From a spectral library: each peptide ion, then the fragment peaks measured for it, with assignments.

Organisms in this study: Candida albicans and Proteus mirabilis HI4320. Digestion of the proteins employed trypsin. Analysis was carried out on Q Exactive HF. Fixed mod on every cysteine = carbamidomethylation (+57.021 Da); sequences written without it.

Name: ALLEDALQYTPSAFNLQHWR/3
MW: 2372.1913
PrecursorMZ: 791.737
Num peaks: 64
120.081 25 Imm-F
136.076 73 Imm-Y
147.113 11
157.097 9
157.133 100 a2
175.119 29 y1
183.149 34
185.128 80 b2
187.071 15 DA internal
187.108 17
199.181 14 LL-28 internal
211.145 14
215.103 9
215.139 14 LE-28 internal
226.119 9
227.176 10 LL internal
237.124 10 YT-28 internal
237.159 9
238.119 8 PSA-18 internal
242.149 29 LQ internal
243.133 27 LE internal
245.077 8 ED internal
247.108 11 YT-18 internal
256.130 8 PSA internal
258.109 9
264.134 9 QY-28 internal
265.118 8 YT internal
279.135 11
292.131 14 QY internal
298.103 9 EDA-18 internal
298.213 15 b3
300.155 17 DAL internal
314.171 8
316.113 32 EDA internal
326.172 25
355.162 8
358.161 27 LED internal
361.198 20 y2
371.192 12
375.166 10 QYT-18 internal
383.192 11
393.176 17 QYT internal
397.209 10
400.222 27
411.188 11
429.201 16
481.232 8 y3-17
498.258 26 y3
513.309 14
613.325 8 b6
626.310 25 y4
628.321 8 y10^2
679.342 11
701.434 13
739.397 12 y5
853.436 18 y6
1000.510 20 y7
1071.542 11 y8
1158.574 14 y9
1238.603 8 y10-17
1255.632 75 y10
1269.610 12
1356.661 20 y11
1519.753 17 y12
ID confidence: 99%

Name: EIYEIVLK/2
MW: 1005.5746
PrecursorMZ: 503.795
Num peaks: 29
120.081 18
122.679 8
129.066 15
129.103 20 y1-18
130.087 11 y1-17
136.076 100 Imm-Y
147.045 7
147.113 30 y1
170.117 13
173.130 8
175.119 17
185.165 20 IV-28 internal
197.129 33
201.126 8
213.160 13 IV internal
215.139 47 a2
243.135 10 b2
251.676 8
260.196 37 y2
265.120 17 YE-28 internal
293.114 43 YE internal
302.840 19
359.265 14 y3
374.256 8
406.196 19 b3
472.350 19 y4
601.398 10 y5
762.208 7
764.454 17 y6
ID confidence: 99%

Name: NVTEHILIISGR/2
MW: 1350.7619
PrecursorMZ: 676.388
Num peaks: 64
120.081 67
127.087 15
129.102 40
130.087 33
136.076 9
141.102 20
147.113 33
153.102 19
155.093 13
158.092 15 y1-17
169.097 22
173.129 8
175.119 25 y1
186.124 90 a2
201.106 13
209.140 9
214.119 37 b2
221.105 8
223.156 26 HI-28 internal
227.176 11 IL internal
229.100 10
240.135 10 ISG-18 internal
249.098 15 EH-18 internal
249.124 9
251.150 20 HI internal
258.145 29 ISG internal
266.125 14
267.109 11 EH internal
276.167 34
284.170 15
297.156 16 b3-18
302.146 12 y3-17
315.167 10 b3
318.182 12
319.172 19 y3
325.186 8
340.261 10 ILI internal
368.158 21 TEH internal
405.223 13
423.225 11
426.200 9 b4-18
432.257 29 y4
481.239 11 TEHI internal
545.341 39 y5
553.272 12 a5
581.271 17 b5
594.325 8
658.425 100 y6
694.353 8 b6
729.403 23
771.509 67 y7
814.491 13
842.485 8
901.520 12
908.564 38 y8
911.508 13
929.522 18
973.532 10
1037.618 16 y9
1048.596 17
1049.586 11
1076.595 8
1138.655 32 y10
1177.635 12
ID confidence: 99%

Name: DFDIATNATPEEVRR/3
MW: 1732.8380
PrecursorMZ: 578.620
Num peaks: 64
120.081 56 Imm-F
129.103 8
130.065 8
130.087 6
136.076 20
147.113 8
158.092 15 y1-17
171.149 16
172.074 5
173.092 5 AT internal
175.087 13
175.119 54 y1
185.129 5 IA internal
186.087 8 NA internal
187.144 5
190.086 7
197.130 5
201.088 5
201.124 24 DI-28 internal
212.102 4
216.099 8 TN internal
217.098 8
218.693 6
227.176 4
229.118 10 DI internal
235.108 100 a2
242.150 4
243.109 6
245.093 6 b2-18
255.147 5
263.103 32 b2
269.126 5 ATN-18 internal
272.171 21
287.134 7 ATN internal
300.156 5 DIA internal
306.149 4
316.129 4
333.157 8
340.164 5
359.174 5
360.118 5 b3-18
363.185 5
364.191 8
378.130 25 b3
430.292 6 y3
486.240 4
514.275 61
560.296 24
561.281 33
602.365 4
611.311 4
613.374 5
622.327 8 y11^2
622.823 8
629.325 6
725.395 5
742.414 5
768.402 15 y6-17
785.428 8 y6
813.436 5
886.479 6 y7
926.528 4
957.544 18
959.544 4
ID confidence: 99%

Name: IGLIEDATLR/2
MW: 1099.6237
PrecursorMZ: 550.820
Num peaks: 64
120.081 14
121.006 4
129.102 12
130.086 13
136.076 9
143.118 18 a2
147.113 14
158.093 11 y1-17
171.113 37 b2
173.092 4 AT internal
175.119 47 y1
185.165 12
187.073 5 DA internal
187.144 10 TL-28 internal
199.109 7
199.180 36 LI-28 internal
201.124 9
210.322 4
215.139 13 TL internal
227.103 6
227.175 9 LI internal
229.118 7
230.150 7
239.176 10
243.135 5 IE internal
253.093 8
271.177 14 y2-17
275.126 7
284.198 39 b3
284.421 5
288.203 7 y2
344.195 5
350.218 5
360.167 5
361.199 11
372.142 7
372.225 7 y3-17
389.249 6 y3
390.075 5
390.150 5
392.201 7
399.152 7
443.267 5 y4-17
460.288 77 y4
475.238 7
574.305 6
575.315 49 y5
582.333 6
602.307 14
645.297 5
686.344 13 y6-18
687.336 5 y6-17
704.357 100 y6
712.440 5
758.271 4
760.341 6
813.473 6
817.442 63 y7
841.476 10
845.940 5
873.400 5
930.528 9 y8
987.546 55 y9
1031.673 5
ID confidence: 99%

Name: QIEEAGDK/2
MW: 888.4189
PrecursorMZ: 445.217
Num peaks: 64
127.050 4
129.066 41 AG internal
129.102 66 y1-18
130.050 3
130.086 47 y1-17
141.066 4
147.113 52 y1
149.045 4
152.107 3
158.092 4
167.056 5
167.081 3
169.133 12
173.055 4 GD internal
175.119 12
185.055 3
185.166 4
186.087 5
192.077 3
195.076 5
196.145 94
196.165 5
197.129 100
209.091 3
213.087 6
214.155 26 a2
218.151 4
224.139 24 b2-18
225.122 11 b2-17
226.120 16
231.097 5 EE-28 internal
240.134 4
241.082 18 EE-18 internal
244.093 9 AGD internal
244.129 7 y2-18
259.093 13 EE internal
262.139 26 y2
283.141 6
284.125 3
294.108 5
301.151 3 y3-18
312.119 10
317.055 4
319.162 47 y3
353.182 12 b3-18
354.173 5
355.122 3
359.026 14
369.142 4
390.198 61 y4
390.255 3
454.225 5
482.227 17 b4-18
483.224 5
501.230 16 y5-18
519.241 19 y5
553.262 5 b5-18
610.282 5 b6-18
612.260 6
630.275 19 y6-18
648.283 31 y6
725.306 6 b7-18
743.346 3
761.364 5 y7
ID confidence: 99%